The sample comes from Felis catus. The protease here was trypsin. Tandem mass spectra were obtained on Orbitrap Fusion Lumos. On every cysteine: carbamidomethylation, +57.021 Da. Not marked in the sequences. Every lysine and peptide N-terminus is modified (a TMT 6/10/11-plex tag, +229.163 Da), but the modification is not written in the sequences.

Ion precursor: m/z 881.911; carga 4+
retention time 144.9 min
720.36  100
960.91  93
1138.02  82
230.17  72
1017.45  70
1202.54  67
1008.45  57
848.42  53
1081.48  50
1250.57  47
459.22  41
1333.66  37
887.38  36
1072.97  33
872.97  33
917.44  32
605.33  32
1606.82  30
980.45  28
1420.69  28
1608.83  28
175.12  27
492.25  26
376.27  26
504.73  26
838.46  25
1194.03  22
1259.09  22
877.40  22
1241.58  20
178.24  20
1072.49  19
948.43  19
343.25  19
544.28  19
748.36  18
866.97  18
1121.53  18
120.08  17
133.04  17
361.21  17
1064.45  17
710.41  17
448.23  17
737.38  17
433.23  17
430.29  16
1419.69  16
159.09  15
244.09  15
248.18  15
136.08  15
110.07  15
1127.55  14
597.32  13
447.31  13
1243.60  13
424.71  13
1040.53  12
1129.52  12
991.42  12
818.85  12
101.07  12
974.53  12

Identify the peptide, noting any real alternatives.
MMLDQCLELQLFHRDCEQAENWMAAR [confident]

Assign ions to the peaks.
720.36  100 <b4>
960.91  93 <y15²⁺>
1138.02  82 <y18²⁺>
230.17  72 <whole tag>
1017.45  70 <y16²⁺>
1202.54  67 <y19²⁺>
1008.45  57 <b6>
848.42  53 <b5>
1081.48  50 <y17²⁺>
1250.57  47 <b8>
459.22  41 <n/a>
1333.66  37 <n/a>
887.38  36 <y14²⁺>
1072.97  33 <y17-NH3²⁺>
872.97  33 <n/a>
917.44  32 <n/a>
605.33  32 <b3>
1606.82  30 <n/a>
980.45  28 <a6>
1420.69  28 <n/a>
1608.83  28 <n/a>
175.12  27 <y1>
492.25  26 <b2>
376.27  26 <n/a>
504.73  26 <n/a>
838.46  25 <n/a>
1194.03  22 <y19-NH3²⁺>
1259.09  22 <y20²⁺>
877.40  22 <y7>
1241.58  20 <n/a>
178.24  20 <n/a>
1072.49  19 <y17-H2O²⁺>
948.43  19 <y8>
343.25  19 <n/a>
544.28  19 <n/a>
748.36  18 <y6>
866.97  18 <n/a>
1121.53  18 <b7>
120.08  17 <imm. F>
133.04  17 <imm. C(cam)>
361.21  17 <b1>
1064.45  17 <n/a>
710.41  17 <n/a>
448.23  17 <y4>
737.38  17 <n/a>
433.23  17 <n/a>
430.29  16 <n/a>
1419.69  16 <n/a>
159.09  15 <imm. W>
244.09  15 <internal DQ>
248.18  15 <n/a>
136.08  15 <n/a>
110.07  15 <imm. H>
1127.55  14 <n/a>
597.32  13 <n/a>
447.31  13 <n/a>
1243.60  13 <n/a>
424.71  13 <n/a>
1040.53  12 <n/a>
1129.52  12 <n/a>
991.42  12 <b6-NH3>
818.85  12 <y13²⁺>
101.07  12 <imm. Q>
974.53  12 <n/a>

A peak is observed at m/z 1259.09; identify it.
Identity of m/z 1259.09: y20²⁺ - the last 20 residues (LELQLFHRDCEQAENWMAAR), charge 2+.

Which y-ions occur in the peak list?
y1, y4, y6, y7, y8, y13, y14, y15, y16, y17, y18, y19 and y20.

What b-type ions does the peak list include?
b1, b2, b3, b4, b5, b6, b7 and b8.

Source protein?
Spectrin alpha, non-erythrocytic 1 (SPTAN1, A0ABI8AFI9), residues 1439 to 1464.